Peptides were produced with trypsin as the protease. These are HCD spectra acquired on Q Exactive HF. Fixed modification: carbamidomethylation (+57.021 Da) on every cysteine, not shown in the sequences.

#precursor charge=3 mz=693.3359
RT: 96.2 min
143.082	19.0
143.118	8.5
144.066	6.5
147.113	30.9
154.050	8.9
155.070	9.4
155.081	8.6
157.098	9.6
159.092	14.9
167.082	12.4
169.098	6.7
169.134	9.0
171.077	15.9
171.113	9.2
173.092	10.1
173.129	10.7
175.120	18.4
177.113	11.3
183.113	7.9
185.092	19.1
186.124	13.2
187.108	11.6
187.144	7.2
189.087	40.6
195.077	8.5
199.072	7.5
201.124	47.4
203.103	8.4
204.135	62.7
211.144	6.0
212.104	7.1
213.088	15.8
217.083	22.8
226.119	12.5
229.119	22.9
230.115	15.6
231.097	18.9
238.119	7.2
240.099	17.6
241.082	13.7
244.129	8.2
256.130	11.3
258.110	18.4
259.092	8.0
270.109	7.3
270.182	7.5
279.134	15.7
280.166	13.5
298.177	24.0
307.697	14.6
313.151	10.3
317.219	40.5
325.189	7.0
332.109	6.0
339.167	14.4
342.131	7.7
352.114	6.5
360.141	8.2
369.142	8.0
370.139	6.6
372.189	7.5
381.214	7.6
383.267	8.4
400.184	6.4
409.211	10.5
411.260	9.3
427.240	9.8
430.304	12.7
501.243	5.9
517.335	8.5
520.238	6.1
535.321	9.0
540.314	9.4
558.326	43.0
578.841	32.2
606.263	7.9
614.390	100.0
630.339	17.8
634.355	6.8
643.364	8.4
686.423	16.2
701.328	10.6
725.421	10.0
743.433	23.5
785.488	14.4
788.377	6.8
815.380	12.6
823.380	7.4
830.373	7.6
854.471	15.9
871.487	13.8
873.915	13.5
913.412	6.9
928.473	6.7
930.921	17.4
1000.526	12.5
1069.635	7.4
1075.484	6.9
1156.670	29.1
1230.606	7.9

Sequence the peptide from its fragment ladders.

The neutral mass is 2076.986 Da for the 3+ precursor at m/z 693.3359.

y fragments, read from the C-terminus, starting with one water and one proton (19.018):
y1 147.113: +128.095 = K
y2 204.135: +57.022 = G
y3 317.219: +113.084 = L/I
y4 430.304: +113.085 = L/I
y5 517.335: +87.031 = S
y6 614.390: +97.055 = P
y7 743.433: +129.043 = E
y8 871.487: +128.054 = Q
y9 1000.526: +129.039 = E
Subtract the last y ion from the whole peptide (MH+): 1077.47 = a stretch that the mass alone does not identify

b series, N-terminal end first, starting from the mass of a proton (1.007):
b2 143.082: +142.075 = perhaps A + A
b3 244.129: +101.047 = T
b ion 606.263: +362.134 = a stretch that the mass alone does not identify

Joining the ladders at b 606.263 and y 1000.526: 472.21 = a stretch that the mass alone does not identify

These steps get as far as [142.075 Da]T[362.134 Da][472.21 Da]EQEPSLLGK, leaving the gaps open. Any L could be I.

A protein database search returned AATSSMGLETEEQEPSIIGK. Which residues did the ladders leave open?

AA weighs 142.074, for the gap of 142.075.
SSMG weighs 362.126, for the gap of 362.134.
LETE weighs 472.217, for the gap of 472.21.
The peptide's calculated mass is 2076.989 Da.

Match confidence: 0.99
What each peak is: b2 (143.08) | y1 (147.11) | y2-H2O (186.12) | y2-NH3 (187.11) | y2 (204.14) | b3-H2O (226.12) | b3 (244.13) | internal-PSI-H2O (280.17) | internal-PSI (298.18) | y6²⁺ (307.70) | b4-H2O (313.15) | y3 (317.22) | internal-ETE-H2O (342.13) | internal-ETE (360.14) | b5-H2O (400.18) | internal-PSII (411.26) | y8-H2O²⁺ (427.24) | y4 (430.30) | y5 (517.34) | b7 (606.26) | y6 (614.39) | b8-H2O (701.33) | y7-H2O (725.42) | y7 (743.43) | b9-H2O (830.37) | y8-NH3 (854.47) | y8 (871.49) | y9 (1000.53)